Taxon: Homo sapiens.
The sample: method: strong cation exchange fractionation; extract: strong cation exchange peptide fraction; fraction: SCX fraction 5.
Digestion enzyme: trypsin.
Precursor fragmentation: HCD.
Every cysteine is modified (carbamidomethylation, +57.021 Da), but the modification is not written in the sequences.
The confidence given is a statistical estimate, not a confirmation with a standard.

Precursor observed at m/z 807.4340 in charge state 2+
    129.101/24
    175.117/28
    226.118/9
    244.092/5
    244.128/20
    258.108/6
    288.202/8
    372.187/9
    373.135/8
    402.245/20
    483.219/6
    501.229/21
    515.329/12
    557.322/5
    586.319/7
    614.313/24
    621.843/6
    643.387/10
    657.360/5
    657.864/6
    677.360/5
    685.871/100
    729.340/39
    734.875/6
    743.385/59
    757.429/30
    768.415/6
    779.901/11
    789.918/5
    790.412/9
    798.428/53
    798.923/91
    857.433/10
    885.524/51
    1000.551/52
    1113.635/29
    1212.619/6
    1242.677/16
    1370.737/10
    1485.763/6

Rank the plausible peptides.
KDGAEIDKNQINIR (99%)

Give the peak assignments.
175.117 → y1+
226.118 → b2-H2O+
244.092 → internal-DGA
244.128 → b2+
258.108 → internal-GAE
288.202 → y2+
372.187 → b4+
373.135 → internal-DGAE
402.245 → y3+
483.219 → b5-H2O+
501.229 → b5+
515.329 → y4+
557.322 → y9++
586.319 → a6+
614.313 → b6+
621.843 → y10++
643.387 → y5+
657.360 → y11++
657.864 → y11++ 13C
677.360 → y12-NH3++
685.871 → y12++
729.340 → b7+
734.875 → y13-NH3++
743.385 → y13++
757.429 → y6+
798.428 → precursor-H2O++
798.923 → precursor-NH3++
857.433 → b8+
885.524 → y7+
1000.551 → y8+
1113.635 → y9+
1212.619 → b11+
1242.677 → y10+
1370.737 → y12+
1485.763 → y13+

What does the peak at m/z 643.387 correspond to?
m/z: 643.387 | Ion: y5+ | Description: the last 5 residues (QINIR), charge 1+

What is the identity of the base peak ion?
m/z 685.871: y12++, the last 12 residues (GAEIDKNQINIR), charge 2+.